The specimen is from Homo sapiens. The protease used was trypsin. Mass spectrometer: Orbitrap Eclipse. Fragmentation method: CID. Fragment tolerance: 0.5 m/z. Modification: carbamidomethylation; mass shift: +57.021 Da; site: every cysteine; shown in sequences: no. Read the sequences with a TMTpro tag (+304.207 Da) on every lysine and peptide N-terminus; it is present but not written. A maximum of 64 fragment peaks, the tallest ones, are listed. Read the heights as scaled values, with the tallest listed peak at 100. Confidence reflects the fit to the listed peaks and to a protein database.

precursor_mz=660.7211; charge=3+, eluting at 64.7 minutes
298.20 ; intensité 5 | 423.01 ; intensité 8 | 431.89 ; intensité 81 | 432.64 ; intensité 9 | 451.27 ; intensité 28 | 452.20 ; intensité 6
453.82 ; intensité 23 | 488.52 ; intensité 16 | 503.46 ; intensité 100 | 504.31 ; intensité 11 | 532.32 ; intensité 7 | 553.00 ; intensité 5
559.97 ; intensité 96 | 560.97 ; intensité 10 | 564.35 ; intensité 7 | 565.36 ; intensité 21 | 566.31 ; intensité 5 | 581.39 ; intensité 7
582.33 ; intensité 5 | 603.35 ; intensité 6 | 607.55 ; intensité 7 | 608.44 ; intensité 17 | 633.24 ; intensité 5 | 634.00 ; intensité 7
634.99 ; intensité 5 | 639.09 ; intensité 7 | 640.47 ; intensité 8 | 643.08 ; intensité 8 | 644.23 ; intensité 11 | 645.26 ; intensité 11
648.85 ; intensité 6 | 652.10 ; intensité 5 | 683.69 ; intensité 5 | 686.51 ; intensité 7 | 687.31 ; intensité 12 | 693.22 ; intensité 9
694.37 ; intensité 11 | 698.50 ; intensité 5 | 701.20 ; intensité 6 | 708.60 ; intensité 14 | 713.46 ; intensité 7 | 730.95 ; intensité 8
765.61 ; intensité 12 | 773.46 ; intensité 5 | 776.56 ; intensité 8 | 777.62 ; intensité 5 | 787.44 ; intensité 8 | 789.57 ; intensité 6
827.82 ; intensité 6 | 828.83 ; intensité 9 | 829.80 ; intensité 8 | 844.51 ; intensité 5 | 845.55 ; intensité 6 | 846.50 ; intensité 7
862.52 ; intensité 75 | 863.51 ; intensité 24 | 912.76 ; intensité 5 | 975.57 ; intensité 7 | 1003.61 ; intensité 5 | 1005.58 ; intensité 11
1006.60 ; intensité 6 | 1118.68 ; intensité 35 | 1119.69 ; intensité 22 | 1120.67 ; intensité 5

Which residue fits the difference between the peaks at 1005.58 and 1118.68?
Gap of 113.10 observed, consistent with residue mass 113.08 for leucine or isoleucine (L/I).

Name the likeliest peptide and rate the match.
AGVTCIVLPAENK, probability 99%

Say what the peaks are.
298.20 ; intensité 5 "n/a" | 423.01 ; intensité 8 "n/a" | 431.89 ; intensité 81 "y(5)²⁺" | 432.64 ; intensité 9 "n/a" | 451.27 ; intensité 28 "y(1)" | 452.20 ; intensité 6 "y(1) isotope"
453.82 ; intensité 23 "b(6)²⁺" | 488.52 ; intensité 16 "y(6)²⁺" | 503.46 ; intensité 100 "b(7)²⁺" | 504.31 ; intensité 11 "n/a" | 532.32 ; intensité 7 "b(3)" | 553.00 ; intensité 5 "n/a"
559.97 ; intensité 96 "b(8)²⁺" | 560.97 ; intensité 10 "n/a" | 564.35 ; intensité 7 "n/a" | 565.36 ; intensité 21 "y(2)" | 566.31 ; intensité 5 "y(2) isotope" | 581.39 ; intensité 7 "n/a"
582.33 ; intensité 5 "n/a" | 603.35 ; intensité 6 "n/a" | 607.55 ; intensité 7 "n/a" | 608.44 ; intensité 17 "b(9)²⁺" | 633.24 ; intensité 5 "n/a" | 634.00 ; intensité 7 "n/a"
634.99 ; intensité 5 "n/a" | 639.09 ; intensité 7 "n/a" | 640.47 ; intensité 8 "n/a" | 643.08 ; intensité 8 "n/a" | 644.23 ; intensité 11 "b(10)²⁺" | 645.26 ; intensité 11 "n/a"
648.85 ; intensité 6 "n/a" | 652.10 ; intensité 5 "n/a" | 683.69 ; intensité 5 "n/a" | 686.51 ; intensité 7 "n/a" | 687.31 ; intensité 12 "n/a" | 693.22 ; intensité 9 "n/a"
694.37 ; intensité 11 "y(3)" | 698.50 ; intensité 5 "n/a" | 701.20 ; intensité 6 "n/a" | 708.60 ; intensité 14 "b(11)²⁺" | 713.46 ; intensité 7 "n/a" | 730.95 ; intensité 8 "n/a"
765.61 ; intensité 12 "b(12)²⁺ or y(11)-H2O²⁺" | 773.46 ; intensité 5 "n/a" | 776.56 ; intensité 8 "n/a" | 777.62 ; intensité 5 "n/a" | 787.44 ; intensité 8 "n/a" | 789.57 ; intensité 6 "n/a"
827.82 ; intensité 6 "n/a" | 828.83 ; intensité 9 "n/a" | 829.80 ; intensité 8 "n/a" | 844.51 ; intensité 5 "y(5)-H2O" | 845.55 ; intensité 6 "y(5)-NH3" | 846.50 ; intensité 7 "n/a"
862.52 ; intensité 75 "y(5)" | 863.51 ; intensité 24 "y(5) isotope" | 912.76 ; intensité 5 "n/a" | 975.57 ; intensité 7 "y(6)" | 1003.61 ; intensité 5 "n/a" | 1005.58 ; intensité 11 "b(7)"
1006.60 ; intensité 6 "b(7) isotope" | 1118.68 ; intensité 35 "b(8)" | 1119.69 ; intensité 22 "b(8) isotope" | 1120.67 ; intensité 5 "n/a"

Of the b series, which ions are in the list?
b3, b6, b7, b8, b9, b10 and b11.

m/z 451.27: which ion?
m/z 451.27 is labelled y(1), which refers to the last residue (K), charge 1+.

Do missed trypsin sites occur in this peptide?
None present.

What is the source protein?
Lon protease homolog, mitochondrial (LONP1, P36776), residues 905 to 917.